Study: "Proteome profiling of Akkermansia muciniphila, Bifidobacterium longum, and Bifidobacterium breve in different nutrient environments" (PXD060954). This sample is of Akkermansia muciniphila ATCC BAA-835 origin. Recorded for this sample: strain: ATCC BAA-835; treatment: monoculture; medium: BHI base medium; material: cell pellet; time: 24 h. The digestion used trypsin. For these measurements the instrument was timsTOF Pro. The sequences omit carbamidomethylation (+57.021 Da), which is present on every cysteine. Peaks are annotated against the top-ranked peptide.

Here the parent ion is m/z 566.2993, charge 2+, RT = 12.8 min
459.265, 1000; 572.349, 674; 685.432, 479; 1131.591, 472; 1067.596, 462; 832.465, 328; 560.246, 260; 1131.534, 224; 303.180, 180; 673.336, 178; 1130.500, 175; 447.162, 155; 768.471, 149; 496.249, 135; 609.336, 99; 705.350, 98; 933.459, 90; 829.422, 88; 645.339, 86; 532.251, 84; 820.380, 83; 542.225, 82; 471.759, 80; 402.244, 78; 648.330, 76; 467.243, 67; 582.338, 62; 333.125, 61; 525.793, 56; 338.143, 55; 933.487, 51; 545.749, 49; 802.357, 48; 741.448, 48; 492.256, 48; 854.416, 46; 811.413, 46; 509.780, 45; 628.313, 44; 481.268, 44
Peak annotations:
303.18 → y3
402.24 → y4
447.16 → b5
459.27 → y5
496.25 → b6-64
532.25 → a6
560.25 → b6
572.35 → y6
609.34 → b7-64
645.34 → a7
673.34 → b7
685.43 → y7
768.47 → y8-64
811.41 → b9-18
829.42 → b9
832.47 → y8
1131.59 → precursor
Rank 1: GGGQM(+15.99)LIGVAGR (prob. 99%)
Modifications: oxidation on M5
Formula: C46H82N16O15S
Monoisotopic mass: 1130.5866 Da
Cleavages seen: 6 of 11
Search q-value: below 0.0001
Measured neutral mass: 1130.584 Da